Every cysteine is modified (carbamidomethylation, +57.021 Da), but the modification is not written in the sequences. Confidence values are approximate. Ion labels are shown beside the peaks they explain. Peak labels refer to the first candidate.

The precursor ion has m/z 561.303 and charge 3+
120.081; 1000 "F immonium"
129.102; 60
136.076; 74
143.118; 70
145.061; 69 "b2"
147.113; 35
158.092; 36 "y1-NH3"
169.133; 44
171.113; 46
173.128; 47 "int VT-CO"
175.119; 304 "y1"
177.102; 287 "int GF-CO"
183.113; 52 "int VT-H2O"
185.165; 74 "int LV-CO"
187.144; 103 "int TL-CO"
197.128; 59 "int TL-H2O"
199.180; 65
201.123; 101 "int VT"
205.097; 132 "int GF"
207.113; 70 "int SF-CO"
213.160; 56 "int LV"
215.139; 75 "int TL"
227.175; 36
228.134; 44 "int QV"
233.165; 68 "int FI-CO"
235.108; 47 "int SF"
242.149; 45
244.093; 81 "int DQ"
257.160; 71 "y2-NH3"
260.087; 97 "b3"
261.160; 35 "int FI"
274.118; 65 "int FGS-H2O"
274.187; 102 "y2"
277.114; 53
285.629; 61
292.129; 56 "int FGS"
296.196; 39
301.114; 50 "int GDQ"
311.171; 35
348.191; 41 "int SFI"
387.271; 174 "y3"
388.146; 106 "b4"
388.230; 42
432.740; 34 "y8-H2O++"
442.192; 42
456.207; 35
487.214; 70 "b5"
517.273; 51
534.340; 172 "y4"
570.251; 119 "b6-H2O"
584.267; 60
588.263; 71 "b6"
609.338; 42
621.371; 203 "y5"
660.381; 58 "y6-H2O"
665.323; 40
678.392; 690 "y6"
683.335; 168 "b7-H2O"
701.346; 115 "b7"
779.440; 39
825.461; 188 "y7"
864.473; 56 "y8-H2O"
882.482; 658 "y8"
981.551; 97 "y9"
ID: SGDQVTLVGFGSFIVR
Certainty: 0.99
Next best: none close
Modifications: none; Elemental formula: C76H120N20O23; Calculated mass: 1680.8835 Da; Intensity explained: 86%; Backbone bonds with an ion: 14 of 15; Order not shown by the fragments: S1-G2

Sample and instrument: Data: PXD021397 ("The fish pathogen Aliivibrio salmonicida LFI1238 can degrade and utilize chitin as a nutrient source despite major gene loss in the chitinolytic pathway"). The sample derives from Aliivibrio salmonicida LFI1238. Recorded for this sample: strain: LFI1238; medium: minimal medium with 1% beta-chitin as sole carbon source; time: mid-exponential phase. Protease for the digest: trypsin. Mass spectrometer Q Exactive, fragmentation HCD.